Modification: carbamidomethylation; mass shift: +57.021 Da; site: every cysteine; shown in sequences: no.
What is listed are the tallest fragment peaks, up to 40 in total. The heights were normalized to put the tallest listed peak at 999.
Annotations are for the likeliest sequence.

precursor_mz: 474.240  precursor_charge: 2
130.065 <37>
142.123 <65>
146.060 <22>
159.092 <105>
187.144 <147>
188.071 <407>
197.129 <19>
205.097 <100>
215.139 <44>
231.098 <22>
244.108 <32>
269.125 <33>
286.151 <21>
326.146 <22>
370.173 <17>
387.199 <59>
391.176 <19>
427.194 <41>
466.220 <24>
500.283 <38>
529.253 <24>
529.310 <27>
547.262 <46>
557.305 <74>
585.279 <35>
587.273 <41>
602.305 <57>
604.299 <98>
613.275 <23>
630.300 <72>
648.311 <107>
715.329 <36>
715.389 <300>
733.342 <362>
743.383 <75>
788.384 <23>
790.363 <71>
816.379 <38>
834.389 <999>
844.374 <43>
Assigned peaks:
| m/z | ion |
|---|---|
| 205.097 | y1 |
| 391.176 | y2 |
| 604.299 | y4 |
| 733.342 | y5 |
| 834.389 | y6 |
| 215.139 | b2 |
| 500.283 | b4 |
| 557.305 | b5 |
| 743.383 | b6 |
| 587.273 | y4-17 |
| 715.329 | y5-18 |
| 816.379 | y6-18 |
| 197.129 | b2-18 |
| 187.144 | a2 |
| 529.310 | a5 |
| 715.389 | a6 |
| 231.098 | internal-TE |
| 244.108 | internal-GW |
| 286.151 | internal-ER |
| 387.199 | internal-TER |
| 529.253 | internal-ERGW |
| 159.092 | imm. W |
Sequence: ITERGWW (prob. 0.99)
Chemical formula: C45H62N12O11 | Calculated monoisotopic mass: 946.4661 Da | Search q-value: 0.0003 | Protein: 2-oxoisovalerate dehydrogenase subunit alpha, mitochondrial (bckd-1A, O45924) | Position in protein: 351-357 | Organism: Caenorhabditis elegans | Measured neutral mass: 946.465 Da | Residues whose order the peaks leave open: none

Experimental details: Material from Caenorhabditis elegans was analysed. Sample details: strain: syp-4::ha(ie29); gfp::cosa-1(meIs8); genotype: HA-tagged SYP-4, GFP-tagged COSA-1; material: meiotic nuclei from germline; time: young adult (48 hours after L1); medium: peptone-enriched nematode growth medium with E. coli OP50; treatment: bait: anti-HA antibody (SYP-4::HA); extract: anti-HA immunoprecipitation, in-gel digestion. The protein sample was treated with chymotrypsin for digestion.